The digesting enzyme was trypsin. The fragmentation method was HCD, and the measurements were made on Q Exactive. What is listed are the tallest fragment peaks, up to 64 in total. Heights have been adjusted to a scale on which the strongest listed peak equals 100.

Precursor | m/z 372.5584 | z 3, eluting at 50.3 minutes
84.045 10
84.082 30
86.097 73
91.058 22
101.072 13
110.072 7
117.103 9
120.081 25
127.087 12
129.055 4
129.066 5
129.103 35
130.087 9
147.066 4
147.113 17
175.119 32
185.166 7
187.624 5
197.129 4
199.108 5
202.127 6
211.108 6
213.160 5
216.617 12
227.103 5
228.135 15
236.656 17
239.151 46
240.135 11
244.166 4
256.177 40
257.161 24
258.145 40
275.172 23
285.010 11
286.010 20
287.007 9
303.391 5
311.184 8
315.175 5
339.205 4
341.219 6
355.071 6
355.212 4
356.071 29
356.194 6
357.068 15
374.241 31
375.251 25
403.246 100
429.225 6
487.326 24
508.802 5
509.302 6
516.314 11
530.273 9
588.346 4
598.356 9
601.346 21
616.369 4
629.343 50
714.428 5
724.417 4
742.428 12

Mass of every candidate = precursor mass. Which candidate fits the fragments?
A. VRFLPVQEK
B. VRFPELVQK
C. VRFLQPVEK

The answer is B. The counts of b and y ions that match are 5 for A, 14 for B and 5 for C.

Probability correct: 99%
Annotated peaks: 147.11 = y1, 275.17 = y2, 374.24 = y3, 187.62 = y3(2+), 487.33 = y4, 244.17 = y4(2+), 616.37 = y5, 508.80 = y8(2+), 256.18 = b2, 403.25 = b3, 202.13 = b3(2+), 629.34 = b5, 315.18 = b5(2+), 742.43 = b6, 129.10 = y1-H2O, 130.09 = y1-NH3, 257.16 = y2-H2O, 258.15 = y2-NH3, 598.36 = y5-H2O, 239.15 = b2-NH3, 724.42 = b6-H2O, 375.25 = a3, 601.35 = a5, 714.43 = a6, 185.17 = internal-LV-CO, 199.11 = internal-PE-CO, 213.16 = internal-LV, 227.10 = internal-PE, 228.14 = internal-VQ, 341.22 = internal-LVQ, 530.27 = internal-RFPE, 84.05 = Imm-E-H2O, 84.08 = Imm-K-NH3, 86.10 = Imm-L/I, 101.07 = Imm-Q, 120.08 = Imm-F, 509.30 = y8(2+) M+1